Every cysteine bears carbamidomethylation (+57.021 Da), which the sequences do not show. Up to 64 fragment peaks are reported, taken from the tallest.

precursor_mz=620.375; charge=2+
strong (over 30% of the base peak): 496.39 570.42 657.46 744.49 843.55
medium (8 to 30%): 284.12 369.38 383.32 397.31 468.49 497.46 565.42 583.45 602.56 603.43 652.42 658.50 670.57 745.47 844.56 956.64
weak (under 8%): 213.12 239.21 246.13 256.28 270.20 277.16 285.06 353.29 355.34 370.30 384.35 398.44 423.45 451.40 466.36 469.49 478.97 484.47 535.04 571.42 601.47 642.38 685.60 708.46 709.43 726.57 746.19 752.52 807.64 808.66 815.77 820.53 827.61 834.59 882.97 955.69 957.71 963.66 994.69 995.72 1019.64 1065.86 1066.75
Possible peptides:
#1 LGIIVSSPNLAR (very strong)
Molecular formula: C55H98N16O16 | Calculated monoisotopic mass: 1238.7347 Da | Matched intensity: 78% | Cleavages seen: 6 of 11 | Order not shown by the fragments: L1-I3, P8-L10, A11-R12
Peak assignments: 246.13 y2 | 570.42 y5 | 657.46 y6 | 744.49 y7 | 843.55 y8 | 956.64 y9 | 478.97 y9²⁺ | 284.12 b3 | 397.31 b4 | 496.39 b5 | 583.45 b6 | 670.57 b7 | 994.69 b10 | 565.42 b6-H2O | 652.42 b7-H2O | 256.28 a3 | 369.38 a4 | 468.49 a5 | 398.44 b4+i | 497.46 b5+i | 571.42 y5+i | 658.50 y6+i | 745.47 y7+i | 844.56 y8+i | 957.71 y9+i | 995.72 b10+i

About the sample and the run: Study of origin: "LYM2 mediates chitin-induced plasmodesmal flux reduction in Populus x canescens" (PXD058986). The sample analysed here came from Populus tremula x Populus alba. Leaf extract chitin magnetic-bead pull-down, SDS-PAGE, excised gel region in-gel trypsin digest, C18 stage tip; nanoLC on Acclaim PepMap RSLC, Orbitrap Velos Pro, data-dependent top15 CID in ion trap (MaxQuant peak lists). Sample details: strain: INRA 717-1B4; material: leaf; extract: chitin bead affinity pull-down, SDS-PAGE gel slice in-gel tryptic digest. Protein digestion was performed with trypsin. Recorded on LTQ Orbitrap Velos. Fragment m/z values are accurate only to about 0.5.